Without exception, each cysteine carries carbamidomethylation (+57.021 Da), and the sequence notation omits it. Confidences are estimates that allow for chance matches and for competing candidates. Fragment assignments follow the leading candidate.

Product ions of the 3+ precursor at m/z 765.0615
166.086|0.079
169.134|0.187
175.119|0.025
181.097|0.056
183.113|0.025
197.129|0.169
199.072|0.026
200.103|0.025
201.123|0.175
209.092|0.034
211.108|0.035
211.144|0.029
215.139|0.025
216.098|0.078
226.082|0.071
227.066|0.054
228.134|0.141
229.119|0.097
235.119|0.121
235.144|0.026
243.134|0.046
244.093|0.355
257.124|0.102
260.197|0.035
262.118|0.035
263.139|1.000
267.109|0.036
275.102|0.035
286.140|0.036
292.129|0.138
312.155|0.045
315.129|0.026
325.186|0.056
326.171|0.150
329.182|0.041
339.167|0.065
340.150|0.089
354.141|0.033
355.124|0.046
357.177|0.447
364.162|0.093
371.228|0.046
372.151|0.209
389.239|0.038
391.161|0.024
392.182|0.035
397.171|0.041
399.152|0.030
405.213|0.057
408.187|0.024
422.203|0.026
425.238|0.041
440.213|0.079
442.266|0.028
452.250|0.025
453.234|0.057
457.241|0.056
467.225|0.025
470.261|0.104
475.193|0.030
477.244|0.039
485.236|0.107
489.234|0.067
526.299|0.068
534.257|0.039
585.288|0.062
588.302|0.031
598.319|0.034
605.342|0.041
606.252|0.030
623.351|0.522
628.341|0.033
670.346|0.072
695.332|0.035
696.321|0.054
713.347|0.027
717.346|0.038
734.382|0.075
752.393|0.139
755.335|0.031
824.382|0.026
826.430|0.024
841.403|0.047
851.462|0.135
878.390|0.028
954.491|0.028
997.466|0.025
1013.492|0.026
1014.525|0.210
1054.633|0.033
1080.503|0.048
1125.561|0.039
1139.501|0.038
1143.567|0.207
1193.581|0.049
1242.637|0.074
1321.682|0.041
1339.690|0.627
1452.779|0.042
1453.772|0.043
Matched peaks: 260.197 (y2 +LK) | 389.239 (y3 +E) | 526.299 (y4 +H) | 623.351 (y5 +P) | 752.393 (y6 +E) | 851.462 (y7 +V) | 1014.525 (y8 +Y) | 1143.567 (y9 +E) | 1242.637 (y10 +V) | 1339.690 (y11 +P) | 670.346 (y11++) | 1452.779 (y12 +L) | 257.124 (b3 +GAQ) | 372.151 (b4 +D) | 485.236 (b5 +I) | 598.319 (b6 +L) | 841.403 (b8 +NE) | 954.491 (b9 +L) | 371.228 (y3-H2O) | 605.342 (y5-H2O) | 734.382 (y6-H2O) | 1125.561 (y9-H2O) | 1321.682 (y11-H2O) | 354.141 (b4-H2O) | 355.124 (b4-NH3) | 467.225 (b5-H2O) | 695.332 (b7-NH3) | 824.382 (b8-NH3) | 457.241 (a5) | 315.129 (internal-AQD) | 326.171 (internal-PVE) | 357.177 (internal-QDI) | 364.162 (internal-EPH) | 392.182 (internal-VEY) | 470.261 (internal-QDIL) | 477.244 (internal-PHEL) | 489.234 (internal-PVEY) | 588.302 (internal-PVEYV) | 717.346 (internal-PVEYVE) | 1453.772 (y12 isotope)
Best candidate: GAQDILNELPVEYVEPHELK
Confidence: 99%
Could also be: -
Modified residues: none; Molecular formula: C103H161N25O34; Monoisotopic mass: 2292.1638 Da; Precursor mass error: -0.5 ppm; Intensity explained: 49%; Bond coverage: 15 of 19; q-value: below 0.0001; From protein: Alpha-aminoadipic semialdehyde synthase, mitochondrial (aass, A0A8C4F600); Position in protein: 272-291; Protein's organism: Dicentrarchus labrax; Order taken from the database: G1-Q3, N7-E8, L19-K20

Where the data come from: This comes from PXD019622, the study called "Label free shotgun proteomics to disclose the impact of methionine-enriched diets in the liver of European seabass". The specimen is from Dicentrarchus labrax. Digestion of the proteins employed trypsin. The instrument was Q Exactive.